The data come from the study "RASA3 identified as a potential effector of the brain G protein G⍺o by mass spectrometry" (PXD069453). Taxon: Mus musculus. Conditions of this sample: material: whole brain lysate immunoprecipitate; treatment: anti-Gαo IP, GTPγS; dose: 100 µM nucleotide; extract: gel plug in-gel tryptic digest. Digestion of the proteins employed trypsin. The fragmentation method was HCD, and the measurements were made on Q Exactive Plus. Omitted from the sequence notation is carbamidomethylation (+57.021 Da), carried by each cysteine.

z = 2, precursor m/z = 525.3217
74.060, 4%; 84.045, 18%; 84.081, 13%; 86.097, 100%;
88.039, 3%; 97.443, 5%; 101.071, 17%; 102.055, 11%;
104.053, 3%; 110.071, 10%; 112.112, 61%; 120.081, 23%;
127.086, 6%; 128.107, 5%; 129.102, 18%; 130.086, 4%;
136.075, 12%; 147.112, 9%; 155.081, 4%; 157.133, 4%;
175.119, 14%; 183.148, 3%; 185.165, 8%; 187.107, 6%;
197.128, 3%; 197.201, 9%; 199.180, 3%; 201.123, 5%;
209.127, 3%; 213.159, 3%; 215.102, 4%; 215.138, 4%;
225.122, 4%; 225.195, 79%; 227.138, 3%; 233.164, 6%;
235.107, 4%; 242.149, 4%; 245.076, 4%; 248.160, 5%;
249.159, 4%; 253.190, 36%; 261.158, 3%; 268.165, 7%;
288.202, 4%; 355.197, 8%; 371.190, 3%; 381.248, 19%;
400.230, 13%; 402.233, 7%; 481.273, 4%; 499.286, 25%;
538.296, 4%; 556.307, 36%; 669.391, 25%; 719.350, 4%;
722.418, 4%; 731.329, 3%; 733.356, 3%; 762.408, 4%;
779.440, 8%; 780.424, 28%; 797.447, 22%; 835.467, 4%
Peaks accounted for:
147.11: y1
248.16: y2
402.23: y4
499.29: y5
556.31: y6
669.39: y7
797.45: y8
253.19: b2
381.25: b3
129.10: y1-H2O
130.09: y1-NH3
481.27: y5-H2O
538.30: y6-H2O
779.44: y8-H2O
780.42: y8-NH3
112.11: a1
225.20: a2
127.09: GP-CO internal
155.08: GP internal
242.15: LQ internal
268.17: LGP internal
74.06: imm. T
84.05: imm. Q-NH3
84.08: imm. K-NH3
86.10: imm. L/I
101.07: imm. Q
Best match: [+26.0157]-ILQLGPPGTK
Conf.: 0.80
Neutral mass: 1048.629 Da